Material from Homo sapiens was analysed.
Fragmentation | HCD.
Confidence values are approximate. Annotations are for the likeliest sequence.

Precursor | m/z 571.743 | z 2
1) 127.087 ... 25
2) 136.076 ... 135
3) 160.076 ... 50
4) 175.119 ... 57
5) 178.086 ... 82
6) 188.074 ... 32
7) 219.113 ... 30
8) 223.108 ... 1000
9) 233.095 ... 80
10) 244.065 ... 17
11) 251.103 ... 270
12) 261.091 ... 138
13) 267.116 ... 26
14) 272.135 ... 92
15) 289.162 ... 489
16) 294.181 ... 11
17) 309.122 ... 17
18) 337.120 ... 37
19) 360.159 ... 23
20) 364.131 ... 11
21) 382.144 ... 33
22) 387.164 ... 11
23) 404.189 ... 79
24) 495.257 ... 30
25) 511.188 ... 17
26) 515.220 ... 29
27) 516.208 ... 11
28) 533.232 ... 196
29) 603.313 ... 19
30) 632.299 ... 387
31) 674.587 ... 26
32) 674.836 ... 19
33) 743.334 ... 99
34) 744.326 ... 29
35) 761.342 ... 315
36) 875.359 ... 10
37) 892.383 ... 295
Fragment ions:
175.119 → y1 +R
289.162 → y2 +N
404.189 → y3 +D
533.232 → y4 +E
267.116 → y4++
632.299 → y5 +V
761.342 → y6 +E
892.383 → y7 +M
251.103 → b2 +SY
382.144 → b3 +M
511.188 → b4 +E
272.135 → y2-NH3
387.164 → y3-NH3
515.220 → y4-H2O
516.208 → y4-NH3
743.334 → y6-H2O
875.359 → y7-NH3
233.095 → b2-H2O
364.131 → b3-H2O
223.108 → a2
261.091 → internal ME
360.159 → internal MEV
136.076 → immonium Y
Candidate sequences: {"SYMEVEDNR": "99%"}
PTMs: none | Molecular formula: C46H71N13O19S | Monoisotopic mass: 1141.4710 Da | Matched intensity: 90% | Bond coverage: 7 of 8 | Taxon: Homo sapiens